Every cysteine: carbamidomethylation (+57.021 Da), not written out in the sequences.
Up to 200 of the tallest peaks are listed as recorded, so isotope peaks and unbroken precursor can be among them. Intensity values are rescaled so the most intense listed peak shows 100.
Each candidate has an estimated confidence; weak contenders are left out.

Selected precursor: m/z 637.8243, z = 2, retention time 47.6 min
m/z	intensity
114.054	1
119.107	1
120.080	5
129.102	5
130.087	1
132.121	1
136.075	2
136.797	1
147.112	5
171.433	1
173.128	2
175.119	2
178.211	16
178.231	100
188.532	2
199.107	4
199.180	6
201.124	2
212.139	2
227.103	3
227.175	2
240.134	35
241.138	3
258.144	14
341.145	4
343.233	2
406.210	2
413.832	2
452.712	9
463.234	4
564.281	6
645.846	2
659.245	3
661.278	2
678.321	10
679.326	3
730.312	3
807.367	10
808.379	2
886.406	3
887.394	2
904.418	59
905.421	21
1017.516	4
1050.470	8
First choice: GSLLPENTGCVK - 0.99
Mods: only the fixed ones
Molecular formula: C53H91N15O19S
Precursor mass error: +0.3 ppm
Share of listed intensity explained: 59%
Cleavages seen: 8 of 11
Measured neutral mass: 1273.634 Da
Residues the ladder does not order: G1-L3, C10-V11
Peak annotations:
y1-H2O	129.102
y1-NH3	130.087
y1	147.112
internal SL-CO	173.128
internal PE-CO	199.107
internal LL-CO	199.180
internal SL	201.124
internal PE	227.103
internal LL	227.175
b3-H2O	240.134
b3-H2O M+1	241.138
b3	258.144
internal PEN	341.145
y3	406.210
y8²⁺	452.712
y4	463.234
y5	564.281
internal PENTGC	659.245
y6	678.321
y6 M+1	679.326
y7	807.367
y8-H2O	886.406
y8-NH3	887.394
y8	904.418
y8 M+1	905.421
y9	1017.516

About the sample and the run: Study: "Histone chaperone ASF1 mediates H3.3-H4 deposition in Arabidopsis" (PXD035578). The sample was obtained from Arabidopsis thaliana. Co-immunoprecipitation of epitope-tagged ASF1 from young inflorescences; urea digestion with Lys-C and trypsin; C18 desalting; 140 min nano-LC gradient on an in-house ReproSil C18 column; Orbitrap Fusion/Lumos MS/MS. Conditions of this sample: strain: Col-0; method: IP-MS, 140 min gradient, Orbitrap. The sample was digested using trypsin. Ions fragmented via HCD.